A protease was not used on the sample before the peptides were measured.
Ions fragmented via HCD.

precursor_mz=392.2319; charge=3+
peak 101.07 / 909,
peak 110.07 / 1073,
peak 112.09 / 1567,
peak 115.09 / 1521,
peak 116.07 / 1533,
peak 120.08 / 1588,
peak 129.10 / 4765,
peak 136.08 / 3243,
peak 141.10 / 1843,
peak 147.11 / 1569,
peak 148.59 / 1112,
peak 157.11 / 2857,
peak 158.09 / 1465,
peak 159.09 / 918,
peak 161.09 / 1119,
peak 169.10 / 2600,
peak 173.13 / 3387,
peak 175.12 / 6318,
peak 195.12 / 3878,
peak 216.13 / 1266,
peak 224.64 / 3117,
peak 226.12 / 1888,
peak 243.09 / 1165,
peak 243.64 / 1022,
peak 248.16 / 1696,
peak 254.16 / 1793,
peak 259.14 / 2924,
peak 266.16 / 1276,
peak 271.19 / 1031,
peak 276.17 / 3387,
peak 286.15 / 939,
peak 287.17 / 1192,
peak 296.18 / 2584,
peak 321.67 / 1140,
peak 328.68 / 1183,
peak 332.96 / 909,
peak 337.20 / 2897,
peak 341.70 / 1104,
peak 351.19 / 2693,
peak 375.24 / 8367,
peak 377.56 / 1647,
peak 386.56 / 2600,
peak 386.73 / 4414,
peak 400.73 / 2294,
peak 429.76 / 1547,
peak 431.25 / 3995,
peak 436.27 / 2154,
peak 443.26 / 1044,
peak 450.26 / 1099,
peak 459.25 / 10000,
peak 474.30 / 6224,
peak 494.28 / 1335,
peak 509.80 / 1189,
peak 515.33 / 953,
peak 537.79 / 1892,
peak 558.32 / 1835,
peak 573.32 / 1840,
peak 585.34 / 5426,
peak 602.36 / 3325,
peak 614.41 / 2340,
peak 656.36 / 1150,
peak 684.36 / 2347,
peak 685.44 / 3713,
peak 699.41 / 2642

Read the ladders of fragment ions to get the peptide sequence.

The 3+ precursor at m/z 392.2319 corresponds to a neutral mass of 1173.674 Da.

y-ion series, C-terminus onward, starting at 19.018 (water plus a proton):
y1 175.12: +156.10 = R
y2 276.17: +101.05 = T
y3 375.24: +99.07 = V
y4 474.30: +99.06 = V
y5 602.36: +128.06 = Q
y6 699.41: +97.05 = P
From the final y ion to the whole peptide (MH+): 475.27 = a stretch of undetermined residues

What the steps support is <475.27>PQVVTR; they leave the rest open.

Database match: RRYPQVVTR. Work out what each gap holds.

RRY accounts for the 475.27 gap (calc. 475.266).
Total: 1173.673 Da calculated, 1173.674 Da from the precursor.

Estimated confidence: 99%
Peak assignments:
| m/z | ion |
|---|---|
| 459.25 | b3-NH3 |
| 375.24 | y3 |
| 175.12 | y1 |
| 474.30 | y4 |
| 585.34 | y5-NH3 |
| 276.17 | y2 |
| 602.36 | y5 |
| 136.08 | imm Y |
| 259.14 | y2-NH3 |
| 157.11 | b2++ |
| 351.19 | b5++ |
| 699.41 | y6 |
| 386.56 | prec-NH3+++ |
| 296.18 | b2-NH3 |
| 684.36 | b5-NH3 |
| 400.73 | b6++ |
| 226.12 | PQ internal |
| 573.32 | b4 |
| 112.09 | imm R-NH3 |
| 158.09 | y1-NH3 |
| 287.17 | b4++ |
| 509.80 | y8++ |
| 148.59 | b2-NH3++ |
| 341.70 | y6-NH3++ |
| 450.26 | b7++ |
| 101.07 | imm Q |